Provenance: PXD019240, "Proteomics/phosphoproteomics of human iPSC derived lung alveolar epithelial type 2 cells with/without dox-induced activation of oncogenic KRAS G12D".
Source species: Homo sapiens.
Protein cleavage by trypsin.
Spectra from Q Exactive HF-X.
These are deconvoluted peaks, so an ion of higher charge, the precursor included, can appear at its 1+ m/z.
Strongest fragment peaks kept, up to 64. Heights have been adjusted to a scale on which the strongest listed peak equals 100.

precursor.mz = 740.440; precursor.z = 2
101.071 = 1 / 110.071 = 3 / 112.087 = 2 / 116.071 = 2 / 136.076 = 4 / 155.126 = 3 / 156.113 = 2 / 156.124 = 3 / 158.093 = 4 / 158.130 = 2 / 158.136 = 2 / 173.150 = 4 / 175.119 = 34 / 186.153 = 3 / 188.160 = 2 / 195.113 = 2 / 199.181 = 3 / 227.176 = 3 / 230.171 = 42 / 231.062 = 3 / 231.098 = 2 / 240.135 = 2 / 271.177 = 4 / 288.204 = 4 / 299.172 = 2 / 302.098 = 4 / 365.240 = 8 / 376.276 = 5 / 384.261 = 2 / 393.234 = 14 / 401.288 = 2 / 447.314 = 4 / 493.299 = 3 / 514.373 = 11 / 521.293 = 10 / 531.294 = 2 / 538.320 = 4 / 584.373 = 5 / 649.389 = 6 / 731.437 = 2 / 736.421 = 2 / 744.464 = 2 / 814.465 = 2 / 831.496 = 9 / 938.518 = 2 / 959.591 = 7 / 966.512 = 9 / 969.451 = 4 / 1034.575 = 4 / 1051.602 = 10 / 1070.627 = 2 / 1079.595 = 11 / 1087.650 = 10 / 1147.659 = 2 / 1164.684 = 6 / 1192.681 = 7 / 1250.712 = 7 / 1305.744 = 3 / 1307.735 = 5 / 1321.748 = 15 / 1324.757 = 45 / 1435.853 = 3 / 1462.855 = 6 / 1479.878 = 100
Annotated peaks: y(1) +R 175.12, y(2) +I 288.20, y(3) +L 401.29, y(4) +L 514.37, y(6) +TE 744.46, y(7) +S 831.50, b(3) +YQK[TMT6plex] 649.39, b(4) +S 736.42, b(6) +TE 966.51, b(7) +L 1079.60, b(8) +L 1192.68, y(1)-NH3 158.09, y(2)-NH3 271.18, y(3)-NH3 384.26, y(7)-NH3 814.47, b(7)-H2O 2+ 531.29, a(6) 938.52, a(7) 1051.60, a(8) 1164.68, precursor-H2O 2+ 731.44, precursor 1479.88, immonium Q 101.07, immonium R-NH3 112.09, immonium Y 136.08, whole tag 230.17
Peptide: YQK[TMT6plex]STELLIR (very strong)
Formula: C64[13C]4H115N16[15N]O19; Intensity explained: 57%; Cleavages seen: 6 of 9; Measured neutral mass: 1478.865 Da